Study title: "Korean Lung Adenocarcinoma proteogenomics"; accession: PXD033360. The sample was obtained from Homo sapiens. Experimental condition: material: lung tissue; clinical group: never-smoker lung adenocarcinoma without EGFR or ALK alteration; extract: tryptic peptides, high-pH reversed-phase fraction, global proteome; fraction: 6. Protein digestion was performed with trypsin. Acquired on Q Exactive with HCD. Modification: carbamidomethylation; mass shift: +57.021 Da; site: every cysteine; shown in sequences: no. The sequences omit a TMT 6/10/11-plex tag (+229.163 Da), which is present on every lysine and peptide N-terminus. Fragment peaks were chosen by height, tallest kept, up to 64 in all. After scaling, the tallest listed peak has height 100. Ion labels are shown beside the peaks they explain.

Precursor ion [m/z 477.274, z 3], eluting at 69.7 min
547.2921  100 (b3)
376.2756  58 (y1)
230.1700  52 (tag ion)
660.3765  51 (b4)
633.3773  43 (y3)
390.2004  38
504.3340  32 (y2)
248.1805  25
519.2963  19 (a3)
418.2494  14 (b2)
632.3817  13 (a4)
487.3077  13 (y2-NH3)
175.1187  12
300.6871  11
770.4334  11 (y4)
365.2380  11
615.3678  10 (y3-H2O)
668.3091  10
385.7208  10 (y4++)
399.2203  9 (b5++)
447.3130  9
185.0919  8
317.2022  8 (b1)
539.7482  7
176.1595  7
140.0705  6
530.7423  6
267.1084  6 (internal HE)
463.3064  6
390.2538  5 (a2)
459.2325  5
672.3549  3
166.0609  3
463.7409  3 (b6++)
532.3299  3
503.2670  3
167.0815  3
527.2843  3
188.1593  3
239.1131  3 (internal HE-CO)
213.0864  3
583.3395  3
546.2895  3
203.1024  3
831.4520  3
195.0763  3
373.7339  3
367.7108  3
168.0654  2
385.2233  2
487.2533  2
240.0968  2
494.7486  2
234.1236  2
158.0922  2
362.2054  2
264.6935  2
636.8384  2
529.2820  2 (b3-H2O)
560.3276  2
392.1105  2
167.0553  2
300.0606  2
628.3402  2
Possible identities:
- STEIHEQK: 99%
Modifications: only the fixed ones | Theoretical neutral mass: 1428.7978 Da | Residues the ladder does not order: none